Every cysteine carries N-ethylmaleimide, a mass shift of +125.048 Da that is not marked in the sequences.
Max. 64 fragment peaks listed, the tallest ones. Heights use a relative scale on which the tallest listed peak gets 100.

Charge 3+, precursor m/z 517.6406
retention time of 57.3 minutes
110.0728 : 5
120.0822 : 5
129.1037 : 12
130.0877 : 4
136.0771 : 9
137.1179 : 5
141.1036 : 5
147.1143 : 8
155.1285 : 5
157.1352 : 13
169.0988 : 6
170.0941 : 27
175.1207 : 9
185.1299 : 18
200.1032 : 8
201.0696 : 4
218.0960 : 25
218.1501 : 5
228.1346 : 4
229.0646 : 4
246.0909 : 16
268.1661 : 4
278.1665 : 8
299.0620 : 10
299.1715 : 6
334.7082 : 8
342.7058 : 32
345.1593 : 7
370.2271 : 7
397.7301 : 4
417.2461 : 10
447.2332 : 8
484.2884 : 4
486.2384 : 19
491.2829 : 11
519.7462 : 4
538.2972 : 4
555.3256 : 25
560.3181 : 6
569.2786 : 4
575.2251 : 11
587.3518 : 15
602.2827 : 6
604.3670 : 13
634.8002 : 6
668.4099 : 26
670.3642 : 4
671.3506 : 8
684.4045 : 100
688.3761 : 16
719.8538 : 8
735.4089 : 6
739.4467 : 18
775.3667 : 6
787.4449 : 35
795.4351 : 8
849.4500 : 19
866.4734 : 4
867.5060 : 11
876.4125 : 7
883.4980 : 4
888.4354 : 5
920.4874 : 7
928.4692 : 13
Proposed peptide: KVQQALAQPAVLER
P(correct): 99%
Calculated monoisotopic mass: 1549.8940 Da
Matched intensity: 48%
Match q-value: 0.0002
Precursor neutral mass: 1549.900 Da
Assigned peaks:
y6 684.4045
y6^2 342.7058
b6 668.4099
b5 555.3256
b7 739.4467
int AL 185.1299
y5 587.3518
int AL-28 157.1352
b8 867.5060
y3 417.2461
y1 175.1207
b6^2 334.7082
int QA 200.1032
y7-17 795.4351
b5^2 278.1665
b7^2 370.2271
int PA 169.0988
int PA-28 141.1036
b4 484.2884
y7-18^2 397.7301
int VQ 228.1346
y8-17 866.4734
y8 883.4980
b5-17 538.2972
int PAV 268.1661

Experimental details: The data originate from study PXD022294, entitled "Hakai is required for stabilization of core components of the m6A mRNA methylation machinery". Taxon: Drosophila melanogaster. Conditions of this sample: strain: S2R+; material: cells; silac mix: Hakai knockdown (heavy) vs lacZ control knockdown (light), forward. Proteins were cut into peptides with trypsin. Instrument: Q Exactive Plus (fragmentation by HCD).